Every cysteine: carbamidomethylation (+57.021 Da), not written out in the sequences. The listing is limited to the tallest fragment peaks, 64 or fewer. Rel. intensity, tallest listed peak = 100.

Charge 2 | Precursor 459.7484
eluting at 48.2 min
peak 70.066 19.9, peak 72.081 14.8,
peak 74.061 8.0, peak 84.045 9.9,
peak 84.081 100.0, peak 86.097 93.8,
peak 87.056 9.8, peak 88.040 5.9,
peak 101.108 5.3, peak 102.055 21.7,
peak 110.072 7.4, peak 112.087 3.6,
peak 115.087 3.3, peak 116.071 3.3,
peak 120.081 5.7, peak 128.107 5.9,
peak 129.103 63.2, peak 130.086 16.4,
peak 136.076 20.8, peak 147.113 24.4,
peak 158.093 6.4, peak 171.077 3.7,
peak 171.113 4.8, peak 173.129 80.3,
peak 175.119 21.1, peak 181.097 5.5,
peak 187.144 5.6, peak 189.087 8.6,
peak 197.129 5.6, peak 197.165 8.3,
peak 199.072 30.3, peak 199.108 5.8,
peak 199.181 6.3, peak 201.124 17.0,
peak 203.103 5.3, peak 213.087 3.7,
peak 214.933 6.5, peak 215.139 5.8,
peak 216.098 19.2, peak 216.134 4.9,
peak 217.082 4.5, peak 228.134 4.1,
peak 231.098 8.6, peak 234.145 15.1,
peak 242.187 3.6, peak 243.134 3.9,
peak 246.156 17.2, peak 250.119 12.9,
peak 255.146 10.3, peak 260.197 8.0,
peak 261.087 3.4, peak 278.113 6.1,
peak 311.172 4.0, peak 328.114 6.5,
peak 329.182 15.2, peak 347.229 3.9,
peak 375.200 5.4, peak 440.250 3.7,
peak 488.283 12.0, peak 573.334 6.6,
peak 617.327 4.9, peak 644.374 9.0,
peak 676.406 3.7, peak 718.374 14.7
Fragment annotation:
- 74.061: immonium T
- 84.045: immonium E-H2O
- 86.097: immonium L/I
- 102.055: immonium E
- 112.087: immonium R-NH3
- 158.093: y1-NH3
- 173.129: a2
- 175.119: y1
- 201.124: b2
- 246.156: y2
- 375.200: y3
- 488.283: y4
- 617.327: y5
- 718.374: y6
Peptide call: SITEIEAR 0.90
Modifications: none
Chemical formula: C38H67N11O15
Theoretical neutral mass: 917.4818 Da
Precursor mass error: +0.5 ppm
Cleavages seen: 6 of 7
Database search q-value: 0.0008
Termini: one end was not made by the enzyme
Order not fixed by the main ion series: S1-I2

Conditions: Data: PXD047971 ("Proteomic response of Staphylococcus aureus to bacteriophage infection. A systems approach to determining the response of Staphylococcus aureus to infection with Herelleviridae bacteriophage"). The sample analysed here came from Staphylococcus aureus. The sample was digested using trypsin. Data acquired on Q Exactive HF.